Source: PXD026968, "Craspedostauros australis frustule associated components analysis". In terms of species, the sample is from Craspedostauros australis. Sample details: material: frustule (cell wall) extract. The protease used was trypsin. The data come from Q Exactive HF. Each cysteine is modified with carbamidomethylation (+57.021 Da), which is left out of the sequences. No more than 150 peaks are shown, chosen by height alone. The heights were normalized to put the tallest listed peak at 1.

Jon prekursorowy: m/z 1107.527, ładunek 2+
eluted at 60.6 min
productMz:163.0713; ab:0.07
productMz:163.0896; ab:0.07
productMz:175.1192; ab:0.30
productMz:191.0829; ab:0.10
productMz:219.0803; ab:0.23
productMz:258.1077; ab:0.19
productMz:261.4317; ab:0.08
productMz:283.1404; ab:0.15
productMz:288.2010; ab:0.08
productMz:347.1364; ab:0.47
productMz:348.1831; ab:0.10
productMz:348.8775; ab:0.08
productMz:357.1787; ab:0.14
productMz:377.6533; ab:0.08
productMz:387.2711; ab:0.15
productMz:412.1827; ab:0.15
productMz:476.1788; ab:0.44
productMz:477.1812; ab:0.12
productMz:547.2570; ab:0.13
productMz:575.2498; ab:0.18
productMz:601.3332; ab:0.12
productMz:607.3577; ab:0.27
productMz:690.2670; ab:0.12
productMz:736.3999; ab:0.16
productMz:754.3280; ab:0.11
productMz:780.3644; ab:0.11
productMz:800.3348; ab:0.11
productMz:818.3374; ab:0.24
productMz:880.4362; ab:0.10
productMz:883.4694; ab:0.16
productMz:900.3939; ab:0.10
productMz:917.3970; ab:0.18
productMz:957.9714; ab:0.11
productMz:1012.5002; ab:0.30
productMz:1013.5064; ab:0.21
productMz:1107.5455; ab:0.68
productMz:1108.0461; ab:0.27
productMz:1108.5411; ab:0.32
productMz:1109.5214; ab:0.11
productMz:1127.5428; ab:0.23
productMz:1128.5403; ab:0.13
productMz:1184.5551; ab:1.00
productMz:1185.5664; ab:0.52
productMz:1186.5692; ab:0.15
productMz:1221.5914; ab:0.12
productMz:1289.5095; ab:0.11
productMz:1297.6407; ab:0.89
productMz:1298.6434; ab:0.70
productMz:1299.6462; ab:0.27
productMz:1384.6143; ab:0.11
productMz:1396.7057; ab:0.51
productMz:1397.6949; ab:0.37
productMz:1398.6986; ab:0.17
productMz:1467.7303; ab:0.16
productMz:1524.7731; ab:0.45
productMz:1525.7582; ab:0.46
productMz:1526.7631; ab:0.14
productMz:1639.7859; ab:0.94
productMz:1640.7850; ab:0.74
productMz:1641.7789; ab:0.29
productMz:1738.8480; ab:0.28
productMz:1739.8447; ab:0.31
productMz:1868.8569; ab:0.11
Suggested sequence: M(ox)AQEVDGAVLGDEFEGYVLR (very strong)
PTMs: oxidation on M1; Calculated mass: 2213.0310 Da; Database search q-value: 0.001; Taxon: Craspedostauros australis; Measured neutral mass: 2213.039 Da; Order not shown by the fragments: M1-A2, G16-Y17
Annotated peaks:
175.1192: y1
191.0829: a2
219.0803: b2
258.1077: internal-QE
283.1404: b3-CH4SO
288.2010: y2
347.1364: b3
357.1787: internal-QEV
387.2711: y3
412.1827: b4-CH4SO
476.1788: b4
477.1812: b4 13C
547.2570: a5
575.2498: b5
607.3577: y5
690.2670: b6
736.3999: y6
800.3348: b8-H2O
818.3374: b8
883.4694: y7
900.3939: b9-NH3
917.3970: b9
1012.5002: y8
1013.5064: y8 13C
1109.5214: y9-H2O
1127.5428: y9
1128.5403: y9 13C
1184.5551: y10
1185.5664: y10 13C
1186.5692: y10 13C2
1297.6407: y11
1298.6434: y11 13C
1299.6462: y11 13C2
1396.7057: y12
1467.7303: y13
1524.7731: y14
1639.7859: y15
1640.7850: y15 13C
1641.7789: y15 13C2
1738.8480: y16
1739.8447: y16 13C